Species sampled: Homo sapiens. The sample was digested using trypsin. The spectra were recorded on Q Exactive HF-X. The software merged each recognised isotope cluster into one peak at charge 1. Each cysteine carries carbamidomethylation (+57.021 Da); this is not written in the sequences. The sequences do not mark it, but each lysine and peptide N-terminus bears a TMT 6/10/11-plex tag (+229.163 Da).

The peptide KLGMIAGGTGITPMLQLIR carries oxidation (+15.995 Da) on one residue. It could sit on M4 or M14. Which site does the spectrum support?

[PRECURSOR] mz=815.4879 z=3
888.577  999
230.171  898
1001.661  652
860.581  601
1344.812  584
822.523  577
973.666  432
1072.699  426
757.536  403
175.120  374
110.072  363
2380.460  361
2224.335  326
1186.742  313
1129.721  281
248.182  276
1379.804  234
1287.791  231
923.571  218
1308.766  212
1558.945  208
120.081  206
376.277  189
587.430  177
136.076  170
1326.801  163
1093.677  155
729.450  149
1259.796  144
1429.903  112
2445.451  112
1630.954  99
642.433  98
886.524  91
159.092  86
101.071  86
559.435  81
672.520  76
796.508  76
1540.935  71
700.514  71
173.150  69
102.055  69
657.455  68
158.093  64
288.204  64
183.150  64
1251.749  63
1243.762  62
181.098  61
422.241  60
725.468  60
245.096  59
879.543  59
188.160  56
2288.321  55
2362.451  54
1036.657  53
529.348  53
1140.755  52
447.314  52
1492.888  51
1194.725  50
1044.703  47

Putting the modification on M14 matches b4 at 888.577, b5 at 1001.661 and b10 at 1344.812; putting it on M4 does not. The modified residue is M14: KLGMIAGGTGITPM(ox)LQLIR.

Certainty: confident
Ion assignments:
y1 +R	175.120
y2 +I	288.204
y4 +QL	529.348
y5 +L	642.433
y7 +PM(ox)	886.524
b1 +K	587.430
b2 +L	700.514
b3 +G	757.536
b4 +M	888.577
b5 +I	1001.661
b6 +A	1072.699
b7 +G	1129.721
b8 +G	1186.742
b9 +T	1287.791
b10 +G	1344.812
b11(2+) +I	729.450
b12 +T	1558.945
y1-NH3	158.093
y6-CH4SO	725.468
y7-CH4SO	822.523
y8-CH4SO	923.571
y9-CH4SO	1036.657
y10-CH4SO	1093.677
y11-CH4SO	1194.725
y12-CH4SO	1251.749
y13-CH4SO	1308.766
y14-CH4SO	1379.804
y15-CH4SO	1492.888
b10-H2O	1326.801
b12-H2O	1540.935
a1	559.435
a2	672.520
a4	860.581
a5	973.666
a6	1044.703
a9	1259.796
int(PM(ox))	245.096
immonium Q	101.071
cleaved tag	230.171